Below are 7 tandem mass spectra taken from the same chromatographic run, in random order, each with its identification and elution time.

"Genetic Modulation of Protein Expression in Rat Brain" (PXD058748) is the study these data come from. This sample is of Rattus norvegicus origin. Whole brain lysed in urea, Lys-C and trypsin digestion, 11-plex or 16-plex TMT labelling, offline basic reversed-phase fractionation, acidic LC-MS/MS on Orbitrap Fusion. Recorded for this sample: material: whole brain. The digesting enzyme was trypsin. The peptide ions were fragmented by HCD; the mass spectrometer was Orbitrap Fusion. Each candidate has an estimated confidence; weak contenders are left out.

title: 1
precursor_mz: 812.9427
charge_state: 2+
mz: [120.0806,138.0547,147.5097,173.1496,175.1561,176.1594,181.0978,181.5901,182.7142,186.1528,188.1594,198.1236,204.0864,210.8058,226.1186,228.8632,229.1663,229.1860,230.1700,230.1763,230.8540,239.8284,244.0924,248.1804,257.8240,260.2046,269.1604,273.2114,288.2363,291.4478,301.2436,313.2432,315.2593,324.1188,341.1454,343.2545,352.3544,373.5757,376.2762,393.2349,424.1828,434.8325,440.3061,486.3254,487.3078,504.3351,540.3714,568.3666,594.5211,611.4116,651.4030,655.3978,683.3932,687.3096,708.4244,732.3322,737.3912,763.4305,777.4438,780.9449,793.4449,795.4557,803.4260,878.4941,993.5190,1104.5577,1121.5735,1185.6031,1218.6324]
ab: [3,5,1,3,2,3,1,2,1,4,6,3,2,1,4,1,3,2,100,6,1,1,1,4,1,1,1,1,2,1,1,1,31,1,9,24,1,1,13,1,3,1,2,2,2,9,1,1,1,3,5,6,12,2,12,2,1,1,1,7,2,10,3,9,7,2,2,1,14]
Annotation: 376.28 [y1], 504.34 [y2], 651.40 [y3], 708.42 [y4], 795.46 [y5], 343.25 [b1], 440.31 [b2], 568.37 [b3], 683.39 [b4], 486.33 [y2-H2O], 487.31 [y2-NH3], 777.44 [y5-H2O], 878.49 [y6-CH4SO], 993.52 [y7-CH4SO], 1121.57 [y8-CH4SO], 1218.63 [y9-CH4SO], 1185.60 [b9-CH4SO], 315.26 [a1], 540.37 [a3], 655.40 [a4], 780.94 [p-CH4SO^2], 341.15 [internal PQD], 120.08 [immonium F], 230.17 [tag ion]
Best hit: (tmt)-LPQDM(ox)SGFQK(tmt)
Confidence: high, 99%
RT: 29.3 min

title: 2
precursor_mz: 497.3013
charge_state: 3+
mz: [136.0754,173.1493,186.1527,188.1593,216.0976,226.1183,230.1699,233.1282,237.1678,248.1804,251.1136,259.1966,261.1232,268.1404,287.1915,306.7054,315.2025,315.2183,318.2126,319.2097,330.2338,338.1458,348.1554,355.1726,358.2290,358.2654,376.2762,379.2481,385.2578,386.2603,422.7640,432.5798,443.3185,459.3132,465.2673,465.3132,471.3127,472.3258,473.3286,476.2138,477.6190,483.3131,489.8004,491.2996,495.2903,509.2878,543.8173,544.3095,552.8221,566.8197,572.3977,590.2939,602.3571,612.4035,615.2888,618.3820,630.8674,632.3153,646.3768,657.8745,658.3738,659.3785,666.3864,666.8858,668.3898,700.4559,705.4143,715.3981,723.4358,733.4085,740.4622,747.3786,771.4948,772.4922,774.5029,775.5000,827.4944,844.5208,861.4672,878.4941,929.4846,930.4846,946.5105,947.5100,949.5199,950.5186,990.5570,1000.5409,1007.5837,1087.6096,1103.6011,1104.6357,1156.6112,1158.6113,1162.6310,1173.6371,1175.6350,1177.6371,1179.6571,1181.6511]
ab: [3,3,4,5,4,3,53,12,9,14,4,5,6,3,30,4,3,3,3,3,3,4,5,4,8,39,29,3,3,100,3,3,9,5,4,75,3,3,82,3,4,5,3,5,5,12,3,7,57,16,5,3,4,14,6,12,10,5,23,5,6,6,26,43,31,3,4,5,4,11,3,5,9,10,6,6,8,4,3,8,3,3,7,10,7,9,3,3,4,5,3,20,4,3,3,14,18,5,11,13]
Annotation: 376.28 [y1], 473.33 [y2], 237.17 [y2^2], 315.22 [y3^2], 379.25 [y4^2], 844.52 [y5], 422.76 [y5^2], 1007.58 [y6], 1104.64 [y7], 552.82 [y7^2], 602.36 [y8^2], 287.19 [b1], 386.26 [b2], 483.31 [b3], 646.38 [b4], 733.41 [b5], 861.47 [b6], 509.29 [b7^2], 612.40 [y3-NH3], 306.71 [y3-NH3^2], 740.46 [y4-NH3], 827.49 [y5-NH3], 990.56 [y6-NH3], 495.29 [y6-H2O^2], 1087.61 [y7-NH3], 543.82 [y7-H2O^2], 544.31 [y7-NH3^2], 715.40 [b5-H2O], 1000.54 [b7-NH3], 259.20 [a1], 358.27 [a2], 618.38 [a4], 705.41 [a5], 491.30 [p-H2O^3], 216.10 [internal SQ], 233.13 [internal PY-CO], 261.12 [internal PY], 348.16 [internal PYS], 476.21 [internal PYSQ], 632.32 [internal PYSQR], 136.08 [immonium Y], 230.17 [tag ion]
Best hit: (tmt)-GVPYSQRPK(tmt)
Confidence: high, 99%
RT: 15.6 min

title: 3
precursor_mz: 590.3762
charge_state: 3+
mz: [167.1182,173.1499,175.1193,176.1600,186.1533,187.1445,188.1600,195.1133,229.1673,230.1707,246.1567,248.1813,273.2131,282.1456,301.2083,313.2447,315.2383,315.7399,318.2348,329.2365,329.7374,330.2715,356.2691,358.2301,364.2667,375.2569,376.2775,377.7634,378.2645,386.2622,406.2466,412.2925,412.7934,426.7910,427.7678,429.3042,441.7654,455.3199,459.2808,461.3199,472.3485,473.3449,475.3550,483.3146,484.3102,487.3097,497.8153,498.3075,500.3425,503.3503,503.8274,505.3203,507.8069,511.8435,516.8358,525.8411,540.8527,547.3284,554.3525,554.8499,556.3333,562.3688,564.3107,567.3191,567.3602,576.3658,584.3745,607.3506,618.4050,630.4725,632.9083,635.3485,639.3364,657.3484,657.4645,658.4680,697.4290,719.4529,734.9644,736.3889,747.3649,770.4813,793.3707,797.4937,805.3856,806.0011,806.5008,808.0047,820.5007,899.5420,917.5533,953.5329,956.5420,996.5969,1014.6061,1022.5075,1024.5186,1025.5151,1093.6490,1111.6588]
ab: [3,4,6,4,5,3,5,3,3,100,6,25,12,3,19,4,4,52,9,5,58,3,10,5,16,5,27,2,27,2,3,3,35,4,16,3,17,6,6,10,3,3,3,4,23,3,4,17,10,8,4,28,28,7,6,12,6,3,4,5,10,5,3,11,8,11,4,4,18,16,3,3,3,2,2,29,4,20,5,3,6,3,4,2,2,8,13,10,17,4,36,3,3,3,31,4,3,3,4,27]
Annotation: 376.28 [y1], 505.32 [y2], 618.41 [y3], 719.45 [y4], 820.50 [y5], 917.55 [y6], 459.28 [y6^2], 1014.61 [y7], 507.81 [y7^2], 1111.66 [y8], 556.33 [y8^2], 734.96 [y9^2], 301.21 [b1], 658.47 [b2], 329.74 [b2^2], 378.26 [b3^2], 426.79 [b4^2], 525.84 [b6^2], 576.37 [b7^2], 632.91 [b8^2], 697.43 [b9^2], 487.31 [y2-H2O], 899.54 [y6-H2O], 996.60 [y7-H2O], 1093.65 [y8-H2O], 547.33 [y8-H2O^2], 516.84 [b6-H2O^2], 567.36 [b7-H2O^2], 273.21 [a1], 630.47 [a2], 584.37 [p-H2O^3], 167.12 [internal PP-CO], 195.11 [internal PP], 455.32 [internal K(tmt)P], 607.35 [internal PPPTTL], 639.34 [internal PPTTLE], 230.17 [tag ion]
Best hit: (tmt)-AK(tmt)PPPTTLEK(tmt)
Confidence: high, 99%
RT: 21.6 min

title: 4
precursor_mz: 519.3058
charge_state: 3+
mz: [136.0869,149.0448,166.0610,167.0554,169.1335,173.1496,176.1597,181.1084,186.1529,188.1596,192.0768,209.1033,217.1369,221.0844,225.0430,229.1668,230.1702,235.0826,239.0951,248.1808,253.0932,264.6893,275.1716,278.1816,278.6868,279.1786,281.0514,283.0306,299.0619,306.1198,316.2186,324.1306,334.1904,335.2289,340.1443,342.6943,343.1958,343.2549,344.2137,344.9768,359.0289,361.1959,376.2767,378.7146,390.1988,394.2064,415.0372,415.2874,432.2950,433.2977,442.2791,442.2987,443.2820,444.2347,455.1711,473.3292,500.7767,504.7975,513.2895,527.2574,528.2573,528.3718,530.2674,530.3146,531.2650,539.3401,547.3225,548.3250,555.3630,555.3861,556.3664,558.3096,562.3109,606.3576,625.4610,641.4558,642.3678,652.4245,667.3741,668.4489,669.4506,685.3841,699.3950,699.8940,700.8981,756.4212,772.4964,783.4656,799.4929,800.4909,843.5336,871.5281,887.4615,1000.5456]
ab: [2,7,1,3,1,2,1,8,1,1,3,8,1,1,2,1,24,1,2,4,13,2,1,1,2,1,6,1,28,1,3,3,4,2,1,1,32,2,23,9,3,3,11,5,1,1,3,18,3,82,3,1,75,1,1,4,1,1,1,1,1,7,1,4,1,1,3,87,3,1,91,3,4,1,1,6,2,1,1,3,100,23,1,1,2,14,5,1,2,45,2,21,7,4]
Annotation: 376.28 [y1], 433.30 [y2], 548.33 [y3], 685.38 [y4], 343.20 [y4^2], 756.42 [y5], 378.71 [y5^2], 887.46 [y6], 444.23 [y6^2], 1000.55 [y7], 500.78 [y7^2], 344.21 [b1], 443.28 [b2], 556.37 [b3], 669.45 [b4], 800.49 [b5], 871.53 [b6], 504.80 [b7^2], 562.31 [b8^2], 530.31 [y3-H2O], 667.37 [y4-H2O], 334.19 [y4-H2O^2], 539.34 [b3-NH3], 652.42 [b4-NH3], 783.47 [b5-NH3], 316.22 [a1], 415.29 [a2], 528.37 [a3], 641.46 [a4], 772.50 [a5], 843.53 [a6], 181.11 [internal AH-CO], 209.10 [internal AH], 253.09 [internal HD], 324.13 [internal AHD], 340.14 [internal MAH], 455.17 [internal MAHD], 230.17 [tag ion]
Best hit: (tmt)-NVILMAHDGK(tmt)
Confidence: high, 99%
RT: 26.8 min

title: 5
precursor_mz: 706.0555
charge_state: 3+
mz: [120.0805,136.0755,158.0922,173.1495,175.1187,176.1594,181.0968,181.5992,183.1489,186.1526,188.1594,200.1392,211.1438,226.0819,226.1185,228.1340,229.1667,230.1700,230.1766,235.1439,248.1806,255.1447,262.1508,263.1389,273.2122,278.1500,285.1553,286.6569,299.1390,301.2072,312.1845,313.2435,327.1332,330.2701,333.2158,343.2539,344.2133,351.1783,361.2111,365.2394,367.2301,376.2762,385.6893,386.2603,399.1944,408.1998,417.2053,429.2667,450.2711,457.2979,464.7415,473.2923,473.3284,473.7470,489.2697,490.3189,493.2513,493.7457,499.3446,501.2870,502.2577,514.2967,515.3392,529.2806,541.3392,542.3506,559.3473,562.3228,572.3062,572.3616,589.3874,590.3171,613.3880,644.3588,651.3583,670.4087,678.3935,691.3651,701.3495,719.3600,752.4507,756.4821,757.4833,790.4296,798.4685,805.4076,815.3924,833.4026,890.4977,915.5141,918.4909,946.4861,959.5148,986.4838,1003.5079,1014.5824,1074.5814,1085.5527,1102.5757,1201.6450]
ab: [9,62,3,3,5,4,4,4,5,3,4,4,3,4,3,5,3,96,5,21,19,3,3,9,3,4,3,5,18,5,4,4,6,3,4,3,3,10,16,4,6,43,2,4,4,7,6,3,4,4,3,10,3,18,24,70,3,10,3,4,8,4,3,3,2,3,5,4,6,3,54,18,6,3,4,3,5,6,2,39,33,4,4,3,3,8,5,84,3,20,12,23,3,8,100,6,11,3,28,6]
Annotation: 376.28 [y1], 490.32 [y2], 589.39 [y3], 752.45 [y4], 915.51 [y5], 1014.58 [y6], 361.21 [b1], 489.27 [b2], 590.32 [b3], 719.36 [b4], 833.40 [b5], 946.49 [b6], 1003.51 [b7], 1102.58 [b8], 1201.65 [b9], 473.29 [y2-NH3], 572.36 [y3-NH3], 572.31 [b3-H2O], 701.35 [b4-H2O], 815.39 [b5-H2O], 986.48 [b7-NH3], 1085.55 [b8-NH3], 333.22 [a1], 562.32 [a3], 691.37 [a4], 805.41 [a5], 918.49 [a6], 1074.58 [a8], 200.14 [internal NL-CO], 228.13 [internal NL], 235.14 [internal VY-CO], 263.14 [internal VY], 285.16 [internal NLG], 299.14 [internal YY-CO], 327.13 [internal YY], 136.08 [immonium Y], 230.17 [tag ion]
Best hit: (tmt)-MQTENLGVVYYVNK(tmt)
Confidence: high, 99%
RT: 43.5 min

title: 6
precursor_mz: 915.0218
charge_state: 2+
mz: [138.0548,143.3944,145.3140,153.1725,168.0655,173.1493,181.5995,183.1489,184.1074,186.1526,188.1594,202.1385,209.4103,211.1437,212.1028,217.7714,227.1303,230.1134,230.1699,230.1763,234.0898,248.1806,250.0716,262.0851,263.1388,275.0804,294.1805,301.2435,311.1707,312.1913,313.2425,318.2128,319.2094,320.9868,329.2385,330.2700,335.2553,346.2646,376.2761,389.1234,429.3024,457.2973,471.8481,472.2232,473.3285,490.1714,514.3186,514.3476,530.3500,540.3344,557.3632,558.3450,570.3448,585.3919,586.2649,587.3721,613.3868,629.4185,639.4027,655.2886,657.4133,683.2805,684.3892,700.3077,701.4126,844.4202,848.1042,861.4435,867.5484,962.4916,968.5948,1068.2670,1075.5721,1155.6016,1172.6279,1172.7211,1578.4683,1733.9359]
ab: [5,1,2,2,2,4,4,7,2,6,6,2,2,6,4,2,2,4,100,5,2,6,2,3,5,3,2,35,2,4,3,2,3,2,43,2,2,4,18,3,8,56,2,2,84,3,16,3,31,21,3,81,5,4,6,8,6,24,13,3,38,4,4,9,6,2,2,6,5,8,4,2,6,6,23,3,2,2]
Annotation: 376.28 [y1], 473.33 [y2], 587.37 [y3], 701.41 [y4], 861.44 [y5], 962.49 [y6], 1075.57 [y7], 1172.63 [y8], 329.24 [b1], 457.30 [b2], 558.35 [b3], 657.41 [b4], 867.55 [b6], 968.59 [b7], 570.34 [y3-NH3], 684.39 [y4-NH3], 844.42 [y5-NH3], 1155.60 [y8-NH3], 540.33 [b3-H2O], 639.40 [b4-H2O], 301.24 [a1], 429.30 [a2], 530.35 [a3], 629.42 [a4], 183.15 [internal PL-CO], 184.11 [internal NP-CO], 211.14 [internal PL], 212.10 [internal NP], 230.11 [internal QT], 234.09 [internal TC(cam)-CO], 262.09 [internal TC(cam)], 275.08 [internal C(cam)N], 294.18 [internal PLT-H2O], 312.19 [internal PLT], 389.12 [internal C(cam)NN], 472.22 [internal PLTC(cam)], 490.17 [internal TC(cam)NN], 586.26 [internal PLTC(cam)N], 700.31 [internal PLTC(cam)NN], 230.17 [tag ion]
Best hit: (tmt)-VQTVPLTC(cam)NNPK(tmt)
Confidence: high, 99%
RT: 28.2 min

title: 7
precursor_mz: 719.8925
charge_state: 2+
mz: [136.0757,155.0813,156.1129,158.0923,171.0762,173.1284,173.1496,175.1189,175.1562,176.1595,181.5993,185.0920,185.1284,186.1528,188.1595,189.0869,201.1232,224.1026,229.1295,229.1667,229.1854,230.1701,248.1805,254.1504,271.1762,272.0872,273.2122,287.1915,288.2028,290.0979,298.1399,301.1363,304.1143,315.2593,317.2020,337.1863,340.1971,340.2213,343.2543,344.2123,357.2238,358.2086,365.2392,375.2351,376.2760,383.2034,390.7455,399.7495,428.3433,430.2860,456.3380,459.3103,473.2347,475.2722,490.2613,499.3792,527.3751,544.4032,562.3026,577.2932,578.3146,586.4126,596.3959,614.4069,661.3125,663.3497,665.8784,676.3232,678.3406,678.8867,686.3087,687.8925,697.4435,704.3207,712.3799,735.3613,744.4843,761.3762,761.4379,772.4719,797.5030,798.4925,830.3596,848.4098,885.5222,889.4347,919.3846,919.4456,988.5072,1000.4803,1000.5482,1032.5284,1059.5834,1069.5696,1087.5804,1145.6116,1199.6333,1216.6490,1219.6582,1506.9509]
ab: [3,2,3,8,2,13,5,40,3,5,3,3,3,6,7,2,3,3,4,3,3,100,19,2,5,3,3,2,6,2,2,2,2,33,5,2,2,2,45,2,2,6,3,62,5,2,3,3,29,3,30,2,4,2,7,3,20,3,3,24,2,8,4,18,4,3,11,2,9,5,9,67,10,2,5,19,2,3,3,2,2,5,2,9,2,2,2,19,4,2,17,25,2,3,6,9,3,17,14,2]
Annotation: 175.12 [y1], 288.20 [y2], 375.24 [y3], 490.26 [y4], 577.29 [y5], 678.34 [y6], 343.25 [b1], 456.34 [b2], 527.38 [b3], 614.41 [b4], 761.44 [b5], 158.09 [y1-NH3], 271.18 [y2-NH3], 357.22 [y3-H2O], 358.21 [y3-NH3], 473.23 [y4-NH3], 661.31 [y6-NH3], 761.38 [y7-CH4SO], 848.41 [y8-CH4SO], 919.45 [y9-CH4SO], 1032.53 [y10-CH4SO], 596.40 [b4-H2O], 697.44 [b5-CH4SO], 798.49 [b6-CH4SO], 885.52 [b7-CH4SO], 1000.55 [b8-CH4SO], 1087.58 [b9-CH4SO], 315.26 [a1], 428.34 [a2], 499.38 [a3], 586.41 [a4], 687.89 [p-CH4SO^2], 272.09 [internal SDS-H2O], 290.10 [internal SDS], 304.11 [internal TSD], 230.17 [tag ion]
Best hit: (tmt)-LIASM(ox)TSDSLR
Confidence: high, 99%
RT: 27.5 min